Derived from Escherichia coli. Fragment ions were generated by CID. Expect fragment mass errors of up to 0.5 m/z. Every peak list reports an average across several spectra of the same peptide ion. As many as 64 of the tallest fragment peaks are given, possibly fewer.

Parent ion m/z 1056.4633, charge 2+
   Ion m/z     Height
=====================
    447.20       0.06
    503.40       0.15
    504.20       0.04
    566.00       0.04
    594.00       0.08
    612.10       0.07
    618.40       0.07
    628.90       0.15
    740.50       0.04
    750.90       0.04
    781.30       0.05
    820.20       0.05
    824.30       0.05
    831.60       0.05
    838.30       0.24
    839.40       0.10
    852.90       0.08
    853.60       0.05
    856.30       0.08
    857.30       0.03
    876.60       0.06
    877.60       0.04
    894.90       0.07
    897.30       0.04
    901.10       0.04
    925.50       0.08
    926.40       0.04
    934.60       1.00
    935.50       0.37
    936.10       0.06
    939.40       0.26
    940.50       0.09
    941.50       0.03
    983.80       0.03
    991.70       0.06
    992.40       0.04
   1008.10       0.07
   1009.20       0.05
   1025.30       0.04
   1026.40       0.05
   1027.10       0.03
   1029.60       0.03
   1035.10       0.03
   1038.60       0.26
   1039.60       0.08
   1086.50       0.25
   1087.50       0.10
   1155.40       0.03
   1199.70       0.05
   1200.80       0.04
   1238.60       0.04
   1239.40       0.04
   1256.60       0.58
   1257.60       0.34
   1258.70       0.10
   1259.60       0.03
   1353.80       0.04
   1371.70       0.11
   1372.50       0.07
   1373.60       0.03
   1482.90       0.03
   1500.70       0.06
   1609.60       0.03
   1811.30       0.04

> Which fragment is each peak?
503.40 y4 | 618.40 y5 | 781.30 y6 | 939.40 y8 | 1086.50 y9 | 1199.70 y10 | 1256.60 y11 | 628.90 y11 2+ | 1371.70 y12 | 1500.70 y13 | 750.90 y13 2+ | 852.90 y15 2+ | 934.60 y16 2+ | 612.10 b5 | 856.30 b7 | 1026.40 b9 | 1609.60 b14 | 1238.60 y11-H2O | 925.50 y16-H2O 2+ | 447.20 b4-H2O | 1155.40 b10-H2O | 838.30 y7 or b7-H2O | 504.20 y4 isotope | 857.30 b7 isotope | 940.50 y8 isotope | 1087.50 y9 isotope | 1200.80 y10 isotope | 1257.60 y11 isotope | 1372.50 y12 isotope

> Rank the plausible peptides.
EDYGFEDGLFTGYDAEKR [very high]

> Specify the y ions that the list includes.
y4, y5, y6, y8, y9, y10, y11, y12, y13, y15 and y16.

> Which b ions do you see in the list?
b5, b7, b9 and b14.

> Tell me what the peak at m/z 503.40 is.
Ion y4 is the peak at m/z 503.40: the last 4 residues (AEKR), charge 1+.